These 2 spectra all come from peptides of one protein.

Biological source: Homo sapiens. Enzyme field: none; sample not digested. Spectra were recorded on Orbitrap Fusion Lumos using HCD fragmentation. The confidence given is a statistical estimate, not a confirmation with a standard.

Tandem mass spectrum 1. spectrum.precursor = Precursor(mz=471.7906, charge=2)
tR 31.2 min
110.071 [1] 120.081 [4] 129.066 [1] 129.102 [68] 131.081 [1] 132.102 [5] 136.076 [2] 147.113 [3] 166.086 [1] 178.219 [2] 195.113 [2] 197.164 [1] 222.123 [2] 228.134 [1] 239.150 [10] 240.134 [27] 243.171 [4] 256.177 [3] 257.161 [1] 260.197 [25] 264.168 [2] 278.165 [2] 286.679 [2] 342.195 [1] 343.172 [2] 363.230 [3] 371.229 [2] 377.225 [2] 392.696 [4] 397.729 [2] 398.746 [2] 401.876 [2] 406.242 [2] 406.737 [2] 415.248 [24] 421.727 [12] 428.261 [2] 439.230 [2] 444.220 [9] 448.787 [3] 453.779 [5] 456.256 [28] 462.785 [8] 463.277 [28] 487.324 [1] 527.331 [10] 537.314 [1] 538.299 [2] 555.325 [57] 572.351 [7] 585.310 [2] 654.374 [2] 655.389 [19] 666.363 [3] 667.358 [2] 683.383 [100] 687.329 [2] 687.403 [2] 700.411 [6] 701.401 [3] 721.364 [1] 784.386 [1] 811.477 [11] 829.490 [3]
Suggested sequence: VRAEVQKL [98%]
Explained peaks: y1 at 132.10; int VQ at 228.13; b2-NH3 at 239.15; y2-NH3 at 243.17; b2 at 256.18; int QK at 257.16; y2 at 260.20; b5²⁺ at 278.17; b6²⁺ at 342.20; y3-NH3 at 371.23; b7-NH3²⁺ at 397.73; b7²⁺ at 406.24; a4 at 428.26; b4-NH3 at 439.23; b4 at 456.26; precursor-H2O²⁺ at 462.79; precursor-NH3²⁺ at 463.28; y4 at 487.32; a5 at 527.33; b5-H2O at 537.31; b5-NH3 at 538.30; b5 at 555.33; a6 at 655.39; b6-NH3 at 666.36; b6 at 683.38; y6 at 687.40; b7 at 811.48

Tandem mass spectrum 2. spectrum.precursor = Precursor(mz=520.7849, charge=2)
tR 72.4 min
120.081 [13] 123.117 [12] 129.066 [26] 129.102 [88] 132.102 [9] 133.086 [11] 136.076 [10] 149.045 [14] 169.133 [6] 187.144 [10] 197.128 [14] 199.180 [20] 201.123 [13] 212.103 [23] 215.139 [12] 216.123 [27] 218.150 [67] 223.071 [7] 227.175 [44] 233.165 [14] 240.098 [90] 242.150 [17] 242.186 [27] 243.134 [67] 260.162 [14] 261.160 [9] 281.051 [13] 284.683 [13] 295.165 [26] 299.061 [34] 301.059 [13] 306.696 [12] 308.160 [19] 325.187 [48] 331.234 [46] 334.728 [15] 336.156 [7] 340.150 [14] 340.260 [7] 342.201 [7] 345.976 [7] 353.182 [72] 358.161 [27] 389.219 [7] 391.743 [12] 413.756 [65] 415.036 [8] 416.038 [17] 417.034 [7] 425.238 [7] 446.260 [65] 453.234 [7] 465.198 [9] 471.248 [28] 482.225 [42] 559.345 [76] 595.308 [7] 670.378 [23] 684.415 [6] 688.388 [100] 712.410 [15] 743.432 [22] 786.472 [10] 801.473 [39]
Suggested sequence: [Gln->pyro-Glu]-QQIELDLKA [99%]
Explained peaks: y2-NH3 at 201.12; a2 at 212.10; int IE-CO at 215.14; y2 at 218.15; b2-NH3 at 223.07; b2 at 240.10; int QI at 242.15; int LK at 242.19; int IE at 243.13; a3 at 325.19; y3 at 331.23; b3-NH3 at 336.16; int ELD-H2O at 340.15; int LDL at 342.20; b3 at 353.18; int ELD at 358.16; y4 at 446.26; b4-NH3 at 465.20; int IELD at 471.25; b4 at 482.23; y5 at 559.35; b5 at 595.31; y6-H2O at 670.38; y6 at 688.39; y7 at 801.47

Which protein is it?
Eukaryotic initiation factor 4A-I (EIF4A1, P60842).

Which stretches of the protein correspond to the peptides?
QQIELDLKA (92-100), VRAEVQKL (140-147).

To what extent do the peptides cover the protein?
Coverage = 17/406 residues = 4%.